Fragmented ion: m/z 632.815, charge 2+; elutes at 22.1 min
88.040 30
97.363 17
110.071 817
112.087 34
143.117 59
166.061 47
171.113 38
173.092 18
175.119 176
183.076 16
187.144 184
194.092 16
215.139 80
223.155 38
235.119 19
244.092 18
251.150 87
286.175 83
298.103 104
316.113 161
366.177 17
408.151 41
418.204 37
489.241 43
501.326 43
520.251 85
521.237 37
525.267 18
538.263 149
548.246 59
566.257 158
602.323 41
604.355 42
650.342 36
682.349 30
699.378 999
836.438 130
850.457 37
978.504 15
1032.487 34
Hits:
- EADLHPLAGGER (high)
Mods: none
Elemental formula: C53H85N17O19
Calculated mass: 1263.6208 Da
Share of listed intensity explained: 78%
Cleavages seen: 7 of 11
Organism: Escherichia coli
Observed mass: 1263.615 Da
Stretches of unproven order: E1-D3, G9-E11
Assigned peaks: {"88.040": "immonium D", "110.071": "immonium H", "112.087": "immonium R-NH3", "173.092": "a2", "175.119": "y1", "183.076": "b2-H2O", "223.155": "int LH-CO", "235.119": "int HP", "244.092": "int GGE", "251.150": "int LH", "298.103": "b3-H2O", "316.113": "b3", "366.177": "int DLH", "418.204": "y4", "489.241": "y5", "525.267": "int PLAGGE", "538.263": "a5", "548.246": "b5-H2O", "566.257": "b5", "602.323": "y6", "682.349": "y7-NH3", "699.378": "y7", "836.438": "y8"}

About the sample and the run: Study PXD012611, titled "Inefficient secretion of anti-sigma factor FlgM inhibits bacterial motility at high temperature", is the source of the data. The material is from Escherichia coli. Sample conditions: run type: fraction series; material: cells; pool: peptides of all growth temperatures (37°C and 42°C); extract: high pH reversed-phase peptide fraction. For digestion, trypsin was used. Measured on Q Exactive.